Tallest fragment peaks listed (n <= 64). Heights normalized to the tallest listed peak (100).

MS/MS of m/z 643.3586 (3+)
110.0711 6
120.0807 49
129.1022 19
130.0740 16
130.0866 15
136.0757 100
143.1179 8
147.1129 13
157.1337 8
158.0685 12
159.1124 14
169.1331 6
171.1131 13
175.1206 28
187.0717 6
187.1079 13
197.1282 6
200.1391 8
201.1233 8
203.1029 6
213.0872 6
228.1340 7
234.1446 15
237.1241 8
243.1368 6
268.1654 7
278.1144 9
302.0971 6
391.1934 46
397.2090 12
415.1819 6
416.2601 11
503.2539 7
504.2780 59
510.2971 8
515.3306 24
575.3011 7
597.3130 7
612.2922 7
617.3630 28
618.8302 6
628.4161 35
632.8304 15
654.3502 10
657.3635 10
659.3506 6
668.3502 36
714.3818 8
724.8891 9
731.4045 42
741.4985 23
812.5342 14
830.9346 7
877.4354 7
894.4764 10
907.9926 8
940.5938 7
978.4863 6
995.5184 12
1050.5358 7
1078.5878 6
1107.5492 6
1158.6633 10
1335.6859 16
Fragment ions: y5 = 628.4161 | y1 = 175.1206 | y4 = 515.3306 | y6 = 741.4985 | y7 = 812.5342 | b2 = 171.1131 | y3 = 416.2601 | y9 = 1158.6633 | a2 = 143.1179 | y15^2+ = 907.9926 | y8 = 940.5938 | b4 = 415.1819
Proposed sequence: LGEDLNKW(diox)QALLVQIR
Match confidence: 0.90
Formula: C86H142N24O26
Calculated mass: 1927.0527 Da
Share of listed intensity explained: 20%
Bonds covered: 11 of 15
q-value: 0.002
Species: Homo sapiens
Observed mass: 1927.054 Da

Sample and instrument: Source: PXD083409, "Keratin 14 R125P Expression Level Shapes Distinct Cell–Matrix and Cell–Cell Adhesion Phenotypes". The sample is from Homo sapiens. Experimental condition: material: integrin adhesion complexes from keratinocytes; time: 72 h culture; extract: DTBP-crosslinked integrin adhesion complex isolation, in-gel trypsin digestion. Proteolysis: trypsin. These spectra were measured on Q Exactive HF.